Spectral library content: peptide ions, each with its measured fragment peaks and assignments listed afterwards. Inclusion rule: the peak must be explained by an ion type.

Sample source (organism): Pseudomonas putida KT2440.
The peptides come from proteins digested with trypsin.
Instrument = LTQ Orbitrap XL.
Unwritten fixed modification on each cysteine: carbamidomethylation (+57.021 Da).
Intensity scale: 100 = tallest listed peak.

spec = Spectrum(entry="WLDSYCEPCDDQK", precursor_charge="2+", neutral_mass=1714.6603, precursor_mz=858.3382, mz=[129.102,136.075,159.091,272.175,300.168,488.144,762.307,891.348,1051.380,1214.435,1416.501], relInt=[18.7,9.6,50.4,96.4,10.3,16.6,100.0,4.4,41.0,10.5,70.1], label=["y1-H2O","Imm-Y","Imm-W","a2","b2","PCDD internal","y6","y7","y8","y9","y11"])
Est. probability: 99%